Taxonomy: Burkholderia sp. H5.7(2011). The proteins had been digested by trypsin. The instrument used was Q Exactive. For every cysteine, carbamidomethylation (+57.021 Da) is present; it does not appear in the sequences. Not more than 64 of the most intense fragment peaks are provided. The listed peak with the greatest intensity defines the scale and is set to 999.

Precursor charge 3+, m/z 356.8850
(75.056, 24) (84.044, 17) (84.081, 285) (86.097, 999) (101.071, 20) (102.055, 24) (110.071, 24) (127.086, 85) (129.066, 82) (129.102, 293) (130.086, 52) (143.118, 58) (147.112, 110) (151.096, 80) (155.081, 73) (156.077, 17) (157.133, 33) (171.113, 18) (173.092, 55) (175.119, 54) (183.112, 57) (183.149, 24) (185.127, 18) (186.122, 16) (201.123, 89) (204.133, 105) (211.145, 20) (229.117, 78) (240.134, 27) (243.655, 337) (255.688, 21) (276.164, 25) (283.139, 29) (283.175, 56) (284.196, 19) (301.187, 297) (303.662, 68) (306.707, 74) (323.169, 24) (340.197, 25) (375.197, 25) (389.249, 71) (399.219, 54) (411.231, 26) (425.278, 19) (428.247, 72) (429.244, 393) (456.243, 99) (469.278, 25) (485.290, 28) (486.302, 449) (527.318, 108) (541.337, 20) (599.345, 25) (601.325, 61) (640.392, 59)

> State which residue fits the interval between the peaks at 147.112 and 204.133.
The spacing of 57.021 matches glycine (G), whose residue mass is 57.021.

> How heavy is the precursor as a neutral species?
The expression (m/z − 1.00728) × 3 evaluates to 1067.633 Da.

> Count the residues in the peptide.
A total of 11 residues.

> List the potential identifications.
VKELGLAGPGK - 0.99

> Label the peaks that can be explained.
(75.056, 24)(?) (84.044, 17)(E-H2O immonium) (84.081, 285)(K-NH3 immonium) (86.097, 999)(L/I immonium) (101.071, 20)(internal-AG-CO) (102.055, 24)(E immonium) (110.071, 24)(?) (127.086, 85)(internal-GP-CO) (129.066, 82)(internal-AG) (129.102, 293)(y1-H2O) (130.086, 52)(y1-NH3) (143.118, 58)(internal-LG-CO) (147.112, 110)(y1) (151.096, 80)(y3++) (155.081, 73)(internal-GP) (156.077, 17)(?) (157.133, 33)(internal-LA-CO) (171.113, 18)(internal-LG) (173.092, 55)(?) (175.119, 54)(?) (183.112, 57)(?) (183.149, 24)(?) (185.127, 18)(internal-LA) (186.122, 16)(y2-H2O) (201.123, 89)(?) (204.133, 105)(y2) (211.145, 20)(b2-NH3) (229.117, 78)(?) (240.134, 27)(?) (243.655, 337)(?) (255.688, 21)(?) (276.164, 25)(?) (283.139, 29)(internal-AGPG) (283.175, 56)(y3-H2O) (284.196, 19)(internal-LGL) (301.187, 297)(y3) (303.662, 68)(?) (306.707, 74)(?) (323.169, 24)(?) (340.197, 25)(y4-H2O) (375.197, 25)(?) (389.249, 71)(?) (399.219, 54)(?) (411.231, 26)(?) (425.278, 19)(?) (428.247, 72)(internal-KELG) (429.244, 393)(y5) (456.243, 99)(?) (469.278, 25)(?) (485.290, 28)(y10++) (486.302, 449)(?) (527.318, 108)(b5) (541.337, 20)(?) (599.345, 25)(y7) (601.325, 61)(?) (640.392, 59)(b6)

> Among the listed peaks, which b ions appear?
b5 and b6.

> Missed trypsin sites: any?
1 missed, following K2.